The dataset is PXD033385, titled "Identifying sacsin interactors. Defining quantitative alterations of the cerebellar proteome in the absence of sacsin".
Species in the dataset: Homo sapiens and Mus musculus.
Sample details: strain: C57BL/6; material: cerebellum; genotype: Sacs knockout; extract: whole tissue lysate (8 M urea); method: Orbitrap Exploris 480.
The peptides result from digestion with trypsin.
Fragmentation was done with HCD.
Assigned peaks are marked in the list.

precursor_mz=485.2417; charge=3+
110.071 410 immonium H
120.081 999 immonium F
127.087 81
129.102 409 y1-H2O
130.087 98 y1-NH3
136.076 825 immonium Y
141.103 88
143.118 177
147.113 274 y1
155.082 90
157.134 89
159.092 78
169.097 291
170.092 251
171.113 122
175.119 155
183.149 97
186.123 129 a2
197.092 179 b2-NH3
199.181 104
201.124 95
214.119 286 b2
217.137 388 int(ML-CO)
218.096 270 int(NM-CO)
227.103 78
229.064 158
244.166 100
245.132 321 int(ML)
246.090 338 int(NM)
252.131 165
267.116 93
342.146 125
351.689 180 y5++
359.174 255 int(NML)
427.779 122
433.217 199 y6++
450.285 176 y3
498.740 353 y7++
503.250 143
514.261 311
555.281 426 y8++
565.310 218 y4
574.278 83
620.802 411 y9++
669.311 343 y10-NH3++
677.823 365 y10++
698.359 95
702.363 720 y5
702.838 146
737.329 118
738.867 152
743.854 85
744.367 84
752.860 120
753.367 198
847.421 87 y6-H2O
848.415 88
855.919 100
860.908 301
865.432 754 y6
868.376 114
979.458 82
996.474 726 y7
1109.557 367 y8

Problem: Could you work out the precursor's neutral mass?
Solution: It is 1452.703 Da, since (m/z − 1.00728) × 3 gives that value.

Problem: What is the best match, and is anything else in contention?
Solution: VNMLMYHDRFK
Confidence: near certain

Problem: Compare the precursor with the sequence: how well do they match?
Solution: Error +1.8 ppm vs. calculated m/z 485.2408.

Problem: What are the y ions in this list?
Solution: y1, y3, y4, y5, y6, y7, y8, y9 and y10.

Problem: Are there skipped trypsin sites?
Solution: Yes; the enzyme missed 1, after R9.